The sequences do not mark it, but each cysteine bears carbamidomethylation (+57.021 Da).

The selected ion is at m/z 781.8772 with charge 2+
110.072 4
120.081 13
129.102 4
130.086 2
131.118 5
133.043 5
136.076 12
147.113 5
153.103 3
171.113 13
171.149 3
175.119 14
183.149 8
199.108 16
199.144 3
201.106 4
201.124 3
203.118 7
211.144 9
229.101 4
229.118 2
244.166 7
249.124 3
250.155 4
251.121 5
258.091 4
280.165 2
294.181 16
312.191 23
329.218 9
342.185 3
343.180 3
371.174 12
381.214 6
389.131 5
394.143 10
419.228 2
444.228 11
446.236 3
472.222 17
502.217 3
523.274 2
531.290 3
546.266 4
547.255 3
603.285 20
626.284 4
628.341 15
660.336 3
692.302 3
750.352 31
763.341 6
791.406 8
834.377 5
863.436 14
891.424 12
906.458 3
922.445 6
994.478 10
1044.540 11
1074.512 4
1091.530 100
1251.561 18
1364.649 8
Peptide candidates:
1) TPLCPMLFGGGQER: 99%
Bonds covered: 10 of 13
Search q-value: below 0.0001
Observed mass: 1561.740 Da
Order not fixed by the main ion series: T1-P2, G11-E13
Matched peaks:
mz,ion
1091.530,y10
750.352,y7
312.191,b3
603.285,y6
1251.561,y11
472.222,b4
199.108,b2
294.181,b3-H2O
863.436,y8
175.119,y1
120.081,imm. F
171.113,a2
371.174,int(PLC)
444.228,a4
994.478,y9
211.144,int(PL)
1364.649,y12
183.149,int(PL-CO)
133.043,imm. C(cam)
389.131,int(CPM)
546.266,y5
1074.512,b10
626.284,y11²⁺
258.091,int(CP)
229.101,int(PM)
201.106,int(PM-CO)
502.217,int(LCPM)
342.185,int(PML)

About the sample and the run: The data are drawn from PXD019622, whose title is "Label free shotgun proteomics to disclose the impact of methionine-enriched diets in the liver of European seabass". The sample originates from Dicentrarchus labrax. Experimental condition: material: liver; time: 85 days of feeding. The proteins had been digested by trypsin. Instrument: Q Exactive.